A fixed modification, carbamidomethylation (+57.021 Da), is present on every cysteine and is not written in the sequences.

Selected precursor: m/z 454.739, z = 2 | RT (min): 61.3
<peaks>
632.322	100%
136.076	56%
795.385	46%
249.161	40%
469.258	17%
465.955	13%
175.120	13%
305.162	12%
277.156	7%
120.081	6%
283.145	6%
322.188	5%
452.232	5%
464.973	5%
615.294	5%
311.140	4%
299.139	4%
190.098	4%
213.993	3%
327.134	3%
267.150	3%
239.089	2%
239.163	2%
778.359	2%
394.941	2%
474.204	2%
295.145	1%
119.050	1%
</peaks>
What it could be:
1) IYYFFR (prob. 0.99)
Modifications: none
Theoretical neutral mass: 907.4592 Da
Order taken from the database: none
Annotated peaks: 120.081 immonium F, 136.076 immonium Y, 175.120 y1, 249.161 a2, 267.150 int(FF-CO), 277.156 b2, 283.145 int(YF-CO), 295.145 int(FF), 299.139 int(YY-CO), 305.162 y2-NH3, 311.140 int(YF), 322.188 y2, 327.134 int(YY), 452.232 y3-NH3, 469.258 y3, 474.204 int(YYF), 615.294 y4-NH3, 632.322 y4, 778.359 y5-NH3, 795.385 y5

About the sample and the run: The sample analysed here came from Homo sapiens. The digestion used trypsin. These are HCD spectra.